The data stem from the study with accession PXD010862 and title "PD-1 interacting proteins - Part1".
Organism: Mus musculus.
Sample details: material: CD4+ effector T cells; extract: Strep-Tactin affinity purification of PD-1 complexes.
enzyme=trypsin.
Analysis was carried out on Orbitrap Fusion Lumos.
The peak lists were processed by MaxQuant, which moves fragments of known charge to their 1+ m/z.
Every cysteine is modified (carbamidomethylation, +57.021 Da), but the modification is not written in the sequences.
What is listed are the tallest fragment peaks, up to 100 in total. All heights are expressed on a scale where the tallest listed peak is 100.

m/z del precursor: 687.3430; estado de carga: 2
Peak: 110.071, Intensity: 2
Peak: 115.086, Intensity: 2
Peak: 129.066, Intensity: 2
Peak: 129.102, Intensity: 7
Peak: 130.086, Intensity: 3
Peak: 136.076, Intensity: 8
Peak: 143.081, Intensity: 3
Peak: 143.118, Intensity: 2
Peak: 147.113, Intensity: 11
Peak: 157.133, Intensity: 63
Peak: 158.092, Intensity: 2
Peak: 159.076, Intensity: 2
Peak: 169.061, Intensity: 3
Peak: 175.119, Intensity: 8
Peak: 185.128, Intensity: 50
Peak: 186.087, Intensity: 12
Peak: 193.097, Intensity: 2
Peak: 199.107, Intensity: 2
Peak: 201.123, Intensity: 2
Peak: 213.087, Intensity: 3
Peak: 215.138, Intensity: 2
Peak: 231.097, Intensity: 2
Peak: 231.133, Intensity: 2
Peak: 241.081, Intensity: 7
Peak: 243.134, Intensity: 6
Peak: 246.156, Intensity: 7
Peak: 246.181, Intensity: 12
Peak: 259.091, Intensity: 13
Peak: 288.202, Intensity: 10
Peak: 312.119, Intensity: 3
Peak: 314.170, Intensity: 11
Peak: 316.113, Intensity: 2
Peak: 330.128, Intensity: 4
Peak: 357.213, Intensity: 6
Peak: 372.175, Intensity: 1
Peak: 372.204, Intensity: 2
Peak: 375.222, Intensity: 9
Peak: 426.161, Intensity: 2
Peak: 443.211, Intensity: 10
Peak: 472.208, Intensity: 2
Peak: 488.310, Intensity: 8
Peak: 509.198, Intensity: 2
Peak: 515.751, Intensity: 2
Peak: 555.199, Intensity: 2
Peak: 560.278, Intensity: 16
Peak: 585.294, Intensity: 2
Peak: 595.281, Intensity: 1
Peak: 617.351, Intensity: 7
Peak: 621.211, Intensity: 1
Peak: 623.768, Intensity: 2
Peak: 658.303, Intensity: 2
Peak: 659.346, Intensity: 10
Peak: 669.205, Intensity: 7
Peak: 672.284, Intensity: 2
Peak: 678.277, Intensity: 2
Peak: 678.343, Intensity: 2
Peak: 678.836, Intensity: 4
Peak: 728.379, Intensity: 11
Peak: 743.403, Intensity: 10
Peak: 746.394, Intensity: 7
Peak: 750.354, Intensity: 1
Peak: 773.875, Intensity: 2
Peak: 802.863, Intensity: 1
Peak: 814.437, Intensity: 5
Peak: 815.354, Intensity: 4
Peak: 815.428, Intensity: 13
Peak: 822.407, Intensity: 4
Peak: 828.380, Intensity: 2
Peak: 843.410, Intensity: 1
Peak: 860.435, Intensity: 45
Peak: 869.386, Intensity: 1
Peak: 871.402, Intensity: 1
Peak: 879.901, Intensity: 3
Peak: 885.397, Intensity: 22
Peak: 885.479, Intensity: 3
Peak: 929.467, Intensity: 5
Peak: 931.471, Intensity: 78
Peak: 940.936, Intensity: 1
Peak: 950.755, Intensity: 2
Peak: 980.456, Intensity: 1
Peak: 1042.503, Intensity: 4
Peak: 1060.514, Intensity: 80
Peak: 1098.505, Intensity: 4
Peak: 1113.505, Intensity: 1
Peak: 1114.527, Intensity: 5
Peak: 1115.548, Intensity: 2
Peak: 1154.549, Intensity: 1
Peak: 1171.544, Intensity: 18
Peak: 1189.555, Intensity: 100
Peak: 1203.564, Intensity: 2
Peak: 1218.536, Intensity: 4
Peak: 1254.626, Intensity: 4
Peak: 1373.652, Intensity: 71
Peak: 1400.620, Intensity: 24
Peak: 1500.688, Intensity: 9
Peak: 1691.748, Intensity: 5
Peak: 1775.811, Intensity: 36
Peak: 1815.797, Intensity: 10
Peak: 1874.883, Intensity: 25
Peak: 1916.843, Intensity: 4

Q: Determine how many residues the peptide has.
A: 12 amino acid residues.

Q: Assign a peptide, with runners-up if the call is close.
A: ALEEANT(fo)ELEVK (prob. 90%)

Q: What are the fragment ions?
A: 147.113 [y1] | 246.181 [y2] | 375.222 [y3] | 488.310 [y4] | 617.351 [y5] | 746.394 [y6] | 860.435 [y7] | 931.471 [y8] | 1060.514 [y9] | 1189.555 [y10] | 595.281 [y10 2+] | 185.128 [b2] | 314.170 [b3] | 443.211 [b4] | 129.102 [y1-H2O] | 130.086 [y1-NH3] | 357.213 [y3-H2O] | 728.379 [y6-H2O] | 843.410 [y7-NH3] | 1042.503 [y9-H2O] | 1171.544 [y10-H2O] | 157.133 [a2] | 678.343 [p-H2O 2+] | 678.836 [p-NH3 2+] | 158.092 [int AN-CO] | 186.087 [int AN] | 215.138 [int LE-CO] | 231.097 [int EE-CO] | 241.081 [int EE-H2O] | 243.134 [int LE] | 259.091 [int EE] | 312.119 [int EEA-H2O] | 330.128 [int EEA] | 372.175 [int LEE]

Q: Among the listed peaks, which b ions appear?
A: b2, b3 and b4.

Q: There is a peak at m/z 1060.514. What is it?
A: The peak at m/z 1060.514 comes from y9, that is, the last 9 residues (EANTELEVK), charge 1+.

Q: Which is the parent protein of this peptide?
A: Keratin, type I cytoskeletal 14 (Krt14, Q61781), residues 141 to 152 (not unique: other genes encoding it, 2).

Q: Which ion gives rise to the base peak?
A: The signal at m/z 1189.555 is annotated y10: the last 10 residues (EEANTELEVK), charge 1+.